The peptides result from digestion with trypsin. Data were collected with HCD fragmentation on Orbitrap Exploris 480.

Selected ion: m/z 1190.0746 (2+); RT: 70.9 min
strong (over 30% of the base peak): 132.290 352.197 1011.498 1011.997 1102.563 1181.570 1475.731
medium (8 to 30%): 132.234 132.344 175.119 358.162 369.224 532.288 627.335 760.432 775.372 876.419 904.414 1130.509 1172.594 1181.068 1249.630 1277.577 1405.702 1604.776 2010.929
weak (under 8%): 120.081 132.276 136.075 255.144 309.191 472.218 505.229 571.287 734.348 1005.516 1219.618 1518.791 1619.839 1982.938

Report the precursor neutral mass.
(m/z − 1.00728) × 2 = 2378.135 Da.

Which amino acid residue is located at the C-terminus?
Arginine, symbol R.

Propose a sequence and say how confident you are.
(ac)-SLDFNREPEFPPYNVYPPR (99%)

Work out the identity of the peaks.
imm(F) (120.081), imm(Y) (136.075), y1 (175.119), y2-NH3 (255.144), y3-NH3 (352.197), b3 (358.162), y3 (369.224), internal-PPYN (472.218), b4 (505.229), y4 (532.288), internal-PPYNV (571.287), internal-PPYNVY (734.348), b6 (775.372), a7 (876.419), b7 (904.414), y8 (1005.516), y16^2+ (1011.498), y16^2+ iso1 (1011.997), y9 (1102.563), b9 (1130.509), precursor-H2O^2+ (1181.068), precursor-NH3^2+ (1181.570), y10 (1249.630), b10 (1277.577), y12 (1475.731), y13 (1604.776), a16 (1982.938), b16 (2010.929)

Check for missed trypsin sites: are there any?
1, after R6.

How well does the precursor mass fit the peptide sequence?
Using the theoretical m/z of 1190.0738, one obtains an error of +0.6 ppm.